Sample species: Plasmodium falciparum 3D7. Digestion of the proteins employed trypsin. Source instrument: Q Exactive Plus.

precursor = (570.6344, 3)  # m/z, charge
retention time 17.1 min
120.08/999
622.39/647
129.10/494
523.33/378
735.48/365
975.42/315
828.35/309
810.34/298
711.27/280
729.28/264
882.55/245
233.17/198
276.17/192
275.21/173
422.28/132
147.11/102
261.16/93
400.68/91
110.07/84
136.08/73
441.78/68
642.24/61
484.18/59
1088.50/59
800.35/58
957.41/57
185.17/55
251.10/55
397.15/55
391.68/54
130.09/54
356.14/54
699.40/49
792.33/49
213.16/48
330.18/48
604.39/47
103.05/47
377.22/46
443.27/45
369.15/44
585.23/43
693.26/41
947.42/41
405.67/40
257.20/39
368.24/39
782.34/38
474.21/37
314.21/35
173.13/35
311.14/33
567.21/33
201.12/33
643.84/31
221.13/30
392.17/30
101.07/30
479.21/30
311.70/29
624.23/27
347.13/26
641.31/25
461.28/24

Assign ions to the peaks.
147.11 = y1+, 275.21 = y2+, 422.28 = y3+, 523.33 = y4+, 622.39 = y5+, 311.70 = y5++, 735.48 = y6+, 368.24 = y6++, 882.55 = y7+, 441.78 = y7++, 397.15 = b4+, 484.18 = b5+, 585.23 = b6+, 642.24 = b7+, 729.28 = b8+, 828.35 = b9+, 975.42 = b10+, 1088.50 = b11+, 129.10 = y1-H2O+, 130.09 = y1-NH3+, 257.20 = y2-H2O+, 604.39 = y5-H2O+, 567.21 = b6-H2O+, 624.23 = b7-H2O+, 711.27 = b8-H2O+, 356.14 = b8-H2O++, 810.34 = b9-H2O+, 405.67 = b9-H2O++, 957.41 = b10-H2O+, 479.21 = b10-H2O++, 369.15 = a4+, 800.35 = a9+, 947.42 = a10+, 173.13 = VT-CO internal, 185.17 = IV-CO internal, 201.12 = VT internal, 213.16 = IV internal, 233.17 = FI-CO internal, 261.16 = FI internal, 276.17 = FK internal, 314.21 = IVT internal, 377.22 = TFK internal, 461.28 = FIVT internal, 110.07 = imm H, 120.08 = imm F

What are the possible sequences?
GSDHSTGSVFIVTFKK, near certain, 99%

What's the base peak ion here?
m/z 120.08 is labelled imm F, which refers to the immonium ion of phenylalanine.